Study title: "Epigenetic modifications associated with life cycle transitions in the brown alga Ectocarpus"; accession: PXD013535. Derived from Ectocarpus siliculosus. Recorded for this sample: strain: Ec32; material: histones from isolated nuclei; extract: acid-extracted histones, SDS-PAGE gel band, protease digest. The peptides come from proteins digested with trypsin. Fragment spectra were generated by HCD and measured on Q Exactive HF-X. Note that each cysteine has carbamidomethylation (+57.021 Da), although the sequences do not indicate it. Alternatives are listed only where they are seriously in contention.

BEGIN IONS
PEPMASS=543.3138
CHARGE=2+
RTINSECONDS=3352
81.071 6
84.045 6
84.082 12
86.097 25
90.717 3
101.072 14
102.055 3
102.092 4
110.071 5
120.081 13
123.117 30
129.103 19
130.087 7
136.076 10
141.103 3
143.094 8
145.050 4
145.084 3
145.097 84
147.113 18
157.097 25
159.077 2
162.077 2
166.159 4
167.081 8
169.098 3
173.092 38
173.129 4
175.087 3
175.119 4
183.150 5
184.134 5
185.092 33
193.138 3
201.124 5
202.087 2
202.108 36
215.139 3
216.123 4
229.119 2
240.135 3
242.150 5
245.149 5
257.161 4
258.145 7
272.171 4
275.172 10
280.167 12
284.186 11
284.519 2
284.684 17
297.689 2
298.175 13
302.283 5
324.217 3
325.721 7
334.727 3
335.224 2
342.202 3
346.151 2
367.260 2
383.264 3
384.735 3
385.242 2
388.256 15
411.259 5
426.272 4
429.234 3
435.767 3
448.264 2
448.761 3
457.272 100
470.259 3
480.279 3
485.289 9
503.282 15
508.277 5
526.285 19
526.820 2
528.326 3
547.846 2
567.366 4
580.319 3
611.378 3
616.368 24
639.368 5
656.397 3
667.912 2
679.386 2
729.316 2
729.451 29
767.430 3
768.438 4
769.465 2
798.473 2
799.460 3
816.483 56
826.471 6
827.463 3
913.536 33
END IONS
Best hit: TAPSLLDLQK, probability 0.99
Mods: none | Theoretical neutral mass: 1084.6128 Da | Precursor error: +0.2 ppm | Share of listed intensity explained: 69% | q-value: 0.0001 | Observed mass: 1084.613 Da | Residues whose order the peaks leave open: T1-A2
Peaks accounted for:
147.11	y1
275.17	y2
388.26	y3
503.28	y4
616.37	y5
729.45	y6
816.48	y7
913.54	y8
457.27	y8(2+)
173.09	b2
470.26	b5
129.10	y1-H2O
130.09	y1-NH3
257.16	y2-H2O
258.15	y2-NH3
798.47	y7-H2O
799.46	y7-NH3
448.26	y8-H2O(2+)
448.76	y8-NH3(2+)
145.10	a2
242.15	a3
141.10	internal AP-CO
157.10	internal PS-CO
167.08	internal PS-H2O
169.10	internal AP
173.13	internal SL-CO
185.09	internal PS
201.12	internal SL
229.12	internal LD
280.17	internal PSL-H2O
298.18	internal PSL
342.20	internal LLD
411.26	internal PSLL
429.23	internal SLLD
526.29	internal PSLLD
639.37	internal PSLLDL
84.05	imm. Q-NH3
84.08	imm. K-NH3
86.10	imm. L/I
101.07	imm. Q